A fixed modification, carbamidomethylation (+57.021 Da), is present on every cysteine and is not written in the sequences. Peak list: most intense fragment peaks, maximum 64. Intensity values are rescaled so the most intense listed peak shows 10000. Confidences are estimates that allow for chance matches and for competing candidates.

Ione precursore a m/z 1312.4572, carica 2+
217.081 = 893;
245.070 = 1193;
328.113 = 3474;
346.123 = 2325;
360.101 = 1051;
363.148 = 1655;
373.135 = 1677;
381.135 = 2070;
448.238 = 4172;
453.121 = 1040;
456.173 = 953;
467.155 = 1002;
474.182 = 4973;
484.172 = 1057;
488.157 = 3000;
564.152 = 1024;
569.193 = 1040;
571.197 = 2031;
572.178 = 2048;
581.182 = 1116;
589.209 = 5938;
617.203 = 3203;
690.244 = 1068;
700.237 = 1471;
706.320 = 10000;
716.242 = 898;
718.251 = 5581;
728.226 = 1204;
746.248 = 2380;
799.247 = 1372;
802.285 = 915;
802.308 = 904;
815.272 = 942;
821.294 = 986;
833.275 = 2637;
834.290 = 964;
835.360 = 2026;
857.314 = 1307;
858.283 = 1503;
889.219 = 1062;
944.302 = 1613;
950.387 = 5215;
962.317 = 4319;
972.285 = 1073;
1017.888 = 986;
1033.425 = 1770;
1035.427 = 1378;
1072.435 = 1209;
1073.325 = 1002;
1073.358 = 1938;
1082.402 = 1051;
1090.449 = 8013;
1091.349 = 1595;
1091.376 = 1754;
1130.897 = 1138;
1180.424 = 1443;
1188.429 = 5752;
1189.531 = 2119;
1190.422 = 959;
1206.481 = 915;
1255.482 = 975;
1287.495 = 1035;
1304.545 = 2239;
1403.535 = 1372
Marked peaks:
217.081 b2
328.113 b3-H2O
346.123 b3
360.101 int DED
373.135 int EQD
448.238 y4
456.173 b4-H2O
474.182 b4
488.157 int QDED
571.197 b5-H2O
572.178 b5-NH3
589.209 b5
700.237 b6-H2O
706.320 y6
718.251 b6
815.272 b7-H2O
833.275 b7
835.360 y7
944.302 b8-H2O
950.387 y8
962.317 b8
1033.425 y9-H3PO4
1073.358 b9-H2O
1090.449 y10-H3PO4
1130.897 y19-H2O²⁺
1188.429 y10
1287.495 y11
1304.545 y12-H3PO4
Candidate sequences: {"DTEQDEDEEMDVGT[+79.9663]DEEEETAK": "confident, 99%"}
Modified residues: phosphorylation on T14; Chemical formula: C98H151N24O56PS; Source protein: Endoplasmin (HSP90B1, P14625); Position in protein: 773-794; Organism: Homo sapiens; Termini: one end was not made by the enzyme; Stretches of unproven order: D1-T2, E9-D11, G13-T14, E19-K22

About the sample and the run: Sample species: Homo sapiens. Protease used: trypsin. Acquired on autoflex.